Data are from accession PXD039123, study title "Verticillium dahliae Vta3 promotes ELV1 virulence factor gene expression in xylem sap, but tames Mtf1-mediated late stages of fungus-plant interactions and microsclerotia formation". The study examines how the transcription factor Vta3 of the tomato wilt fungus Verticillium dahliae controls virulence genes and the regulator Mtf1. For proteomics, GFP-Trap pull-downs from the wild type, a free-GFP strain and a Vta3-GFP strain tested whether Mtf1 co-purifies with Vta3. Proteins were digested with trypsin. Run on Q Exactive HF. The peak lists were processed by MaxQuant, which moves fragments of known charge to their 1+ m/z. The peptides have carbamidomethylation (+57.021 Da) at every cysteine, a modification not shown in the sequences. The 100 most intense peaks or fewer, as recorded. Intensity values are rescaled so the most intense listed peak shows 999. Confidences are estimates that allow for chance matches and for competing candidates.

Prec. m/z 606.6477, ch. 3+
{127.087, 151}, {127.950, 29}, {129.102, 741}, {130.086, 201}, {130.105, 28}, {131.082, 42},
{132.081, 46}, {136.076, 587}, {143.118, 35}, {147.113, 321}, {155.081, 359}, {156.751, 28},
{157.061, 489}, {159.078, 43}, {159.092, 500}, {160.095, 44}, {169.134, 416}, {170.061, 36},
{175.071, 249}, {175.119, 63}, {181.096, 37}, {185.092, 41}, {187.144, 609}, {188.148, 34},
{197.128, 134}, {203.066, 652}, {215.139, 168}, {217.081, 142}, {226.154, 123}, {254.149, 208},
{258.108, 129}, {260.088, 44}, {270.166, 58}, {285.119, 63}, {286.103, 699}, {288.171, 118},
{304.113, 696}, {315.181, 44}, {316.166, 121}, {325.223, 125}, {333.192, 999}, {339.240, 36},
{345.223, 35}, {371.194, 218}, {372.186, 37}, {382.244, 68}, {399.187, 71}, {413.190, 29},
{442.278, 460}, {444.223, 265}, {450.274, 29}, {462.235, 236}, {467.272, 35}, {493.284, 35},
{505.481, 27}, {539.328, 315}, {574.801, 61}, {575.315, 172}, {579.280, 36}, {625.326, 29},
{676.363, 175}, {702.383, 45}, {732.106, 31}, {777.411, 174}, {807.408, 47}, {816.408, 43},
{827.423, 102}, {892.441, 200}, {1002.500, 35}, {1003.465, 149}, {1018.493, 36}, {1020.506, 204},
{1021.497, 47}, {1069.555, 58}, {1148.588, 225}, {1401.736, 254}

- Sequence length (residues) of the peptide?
  Residues: 16.

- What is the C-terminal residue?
  That is lysine (K).

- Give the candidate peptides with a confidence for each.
  SDTLGPVKQDTTIEWK
Reliability: 99%

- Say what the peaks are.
  127.09: int GP-CO | 129.10: y1-H2O | 130.09: y1-NH3 | 130.11: y1-H2O 13C | 147.11: y1 | 155.08: int GP | 159.09: immonium W | 160.10: immonium W 13C | 169.13: int PV-CO | 175.07: a2 | 187.14: int TL-CO | 188.15: int TL-CO 13C | 197.13: int PV | 203.07: b2 | 215.14: int TL | 217.08: int DT | 254.15: int GPV | 286.10: b3-H2O | 304.11: b3 | 315.18: y2-H2O | 316.17: y2-NH3 | 325.22: int PVK | 333.19: y2 | 372.19: int KQD | 382.24: int GPVK | 399.19: b4-H2O | 444.22: y3-H2O | 462.24: y3 | 574.80: y9^2 | 575.32: y4 | 676.36: y5 | 777.41: y6 | 892.44: y7 | 1002.50: y8-H2O | 1003.47: y8-NH3 | 1020.51: y8 | 1148.59: y9 | 1401.74: y12

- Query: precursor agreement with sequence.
  +0.3 ppm, based on a calculated m/z of 606.6475.

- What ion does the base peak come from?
  The ion at m/z 333.192 is y2, corresponding to the last 2 residues (WK), charge 1+.

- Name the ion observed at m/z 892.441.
  You are looking at y7 at m/z 892.441, which corresponds to the last 7 residues (DTTIEWK), charge 1+.